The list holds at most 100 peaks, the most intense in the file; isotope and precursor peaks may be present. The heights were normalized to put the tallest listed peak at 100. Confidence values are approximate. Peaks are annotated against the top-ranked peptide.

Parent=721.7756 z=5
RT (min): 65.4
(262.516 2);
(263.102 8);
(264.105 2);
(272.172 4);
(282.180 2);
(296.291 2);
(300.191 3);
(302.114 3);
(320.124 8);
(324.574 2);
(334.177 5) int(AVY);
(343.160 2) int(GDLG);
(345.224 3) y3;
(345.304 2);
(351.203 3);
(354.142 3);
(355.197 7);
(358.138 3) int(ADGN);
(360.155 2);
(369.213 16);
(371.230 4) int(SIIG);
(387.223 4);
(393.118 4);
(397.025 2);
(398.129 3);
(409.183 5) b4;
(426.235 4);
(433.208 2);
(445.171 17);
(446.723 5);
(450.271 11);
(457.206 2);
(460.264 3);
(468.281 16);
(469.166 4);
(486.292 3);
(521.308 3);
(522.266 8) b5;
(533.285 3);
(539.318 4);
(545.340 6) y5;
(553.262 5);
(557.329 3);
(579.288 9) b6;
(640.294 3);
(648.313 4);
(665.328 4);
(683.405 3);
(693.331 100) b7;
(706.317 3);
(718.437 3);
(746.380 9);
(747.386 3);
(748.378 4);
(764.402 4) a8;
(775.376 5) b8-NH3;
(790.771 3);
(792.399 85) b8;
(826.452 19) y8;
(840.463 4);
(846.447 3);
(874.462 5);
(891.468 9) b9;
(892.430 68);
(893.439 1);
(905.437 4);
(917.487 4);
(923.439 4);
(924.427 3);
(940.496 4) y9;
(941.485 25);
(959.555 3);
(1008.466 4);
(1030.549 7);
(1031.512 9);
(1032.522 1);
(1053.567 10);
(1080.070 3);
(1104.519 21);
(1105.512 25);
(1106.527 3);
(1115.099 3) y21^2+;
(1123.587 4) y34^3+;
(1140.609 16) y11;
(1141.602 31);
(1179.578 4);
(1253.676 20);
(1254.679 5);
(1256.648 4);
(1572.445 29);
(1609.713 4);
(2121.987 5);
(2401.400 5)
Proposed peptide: HVGDLGNVVAGADGNAVYNATDKLISLNGSHSIIGR
Estimated confidence: 90%
Modifications: none | Calculated monoisotopic mass: 3603.8394 Da | Cleavages seen: 13 of 35 | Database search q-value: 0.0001 | Order taken from the database: H1-V2, G3-D4, A10-N15, A16-I25, S26-L27, G29-H31, S32-I33, I34-R36
Probable second peptide in the scan: SSYPDPFDLMNR, charge 2, m/z 721.33; its peaks: y4 = 533.285; y5 = 648.313; y7 = 892.430; y9 = 1104.519

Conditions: Source organism: Schistosoma mansoni. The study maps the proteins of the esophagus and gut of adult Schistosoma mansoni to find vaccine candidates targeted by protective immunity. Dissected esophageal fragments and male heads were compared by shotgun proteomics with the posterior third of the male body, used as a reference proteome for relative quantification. Experimental condition: material: esophageal fragment; time: adult, 45 days after mouse infection. Enzymatic digestion was performed using trypsin.